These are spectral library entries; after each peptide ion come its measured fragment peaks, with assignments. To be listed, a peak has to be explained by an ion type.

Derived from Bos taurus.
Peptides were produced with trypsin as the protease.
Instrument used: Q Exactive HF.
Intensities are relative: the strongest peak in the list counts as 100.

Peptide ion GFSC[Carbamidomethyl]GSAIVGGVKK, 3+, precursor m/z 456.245
- 915.563 = 11.9 y10
- 858.538 = 4.0 y9
- 771.507 = 4.1 y8
- 700.469 = 4.5 y7
- 649.238 = 3.4 b7-H2O
- 587.387 = 11.3 y6
- 581.816 = 5.9 y12^2
- 488.319 = 15.8 y5
- 392.123 = 1.2 internal SC[Carbamidomethyl]GS
- 313.187 = 1.2 internal VGGV
- 305.091 = 3.8 internal SC[Carbamidomethyl]G
- 294.196 = 2.3 y6^2
- 285.192 = 1.6 internal GVK
- 275.207 = 8.5 y2
- 248.069 = 8.5 internal SC[Carbamidomethyl]
- 205.097 = 11.8 b2
- 177.102 = 57.4 a2
- 147.113 = 31.3 y1
- 129.102 = 70.9 y1-H2O
- 120.081 = 100.0 imm(F)
ID confidence: almost certain, 99%

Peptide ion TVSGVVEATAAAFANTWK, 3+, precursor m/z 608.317
- 1280.630 = 3.0 y12
- 1262.617 = 3.0 y12-H2O
- 1151.582 = 4.9 y11
- 1080.546 = 4.9 y10
- 979.496 = 6.8 y9
- 908.461 = 20.7 y8
- 897.466 = 3.8 b10-H2O
- 891.440 = 2.1 y8-NH3
- 837.423 = 25.0 y7
- 826.428 = 5.7 b9-H2O
- 766.386 = 29.1 y6
- 749.366 = 2.3 y6-NH3
- 743.390 = 2.2 b8
- 725.381 = 3.9 b8-H2O
- 672.359 = 3.9 b7
- 654.345 = 3.6 b7-H2O
- 619.318 = 20.0 y5
- 548.283 = 11.8 y4
- 531.257 = 3.2 y4-NH3
- 525.303 = 4.5 b6-H2O
- 444.245 = 7.9 b5
- 434.239 = 7.1 y3
- 426.234 = 9.0 b5-H2O
- 416.251 = 3.0 a5
- 373.172 = 2.4 internal EATA
- 343.197 = 6.1 internal VSGV
- 333.191 = 13.0 y2
- 327.166 = 7.5 b4-H2O
- 315.165 = 3.3 internal ATAA
- 290.149 = 2.5 internal AAF
- 287.135 = 3.3 internal ANT
- 244.129 = 21.9 internal VSG
- 229.118 = 8.4 internal VE
- 219.112 = 3.9 internal AF
- 201.123 = 40.7 b2
- 191.118 = 4.9 internal AF-CO
- 173.128 = 100.0 a2
- 159.091 = 6.0 imm(W)
- 147.113 = 6.3 y1
- 129.102 = 7.3 y1-H2O
ID confidence: almost certain, 99%

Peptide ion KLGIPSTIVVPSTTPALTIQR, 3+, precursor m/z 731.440
- 1184.662 = 63.4 y11
- 1166.655 = 5.5 y11-H2O
- 1087.612 = 15.2 y10
- 1008.644 = 41.8 b10
- 1000.579 = 11.8 y9
- 980.651 = 5.4 a10
- 909.575 = 37.8 b9
- 899.530 = 16.3 y8
- 810.509 = 28.3 b8
- 798.481 = 100.0 y7
- 701.428 = 10.8 y6
- 697.423 = 14.3 b7
- 688.909 = 3.0 b14-H2O^2
- 679.413 = 6.8 b7-H2O
- 630.394 = 13.0 y5
- 597.358 = 11.4 internal PSTIVV
- 592.836 = 15.2 y11^2
- 517.308 = 12.1 y4
- 498.292 = 21.2 internal PSTIV
- 416.261 = 4.9 y3
- 412.291 = 22.0 b4
- 399.745 = 17.6 y7^2
- 399.224 = 8.7 internal IPST
- 387.186 = 8.5 internal PSTT
- 384.296 = 6.5 a4
- 286.139 = 8.9 internal PST
- 282.180 = 6.0 b3-NH3
- 268.128 = 19.5 internal PST-H2O
- 215.139 = 11.1 internal TI
- 197.128 = 9.1 internal VP
- 185.092 = 20.1 internal PS
- 175.119 = 20.7 y1
- 169.097 = 11.9 internal PA
ID confidence: almost certain, 99%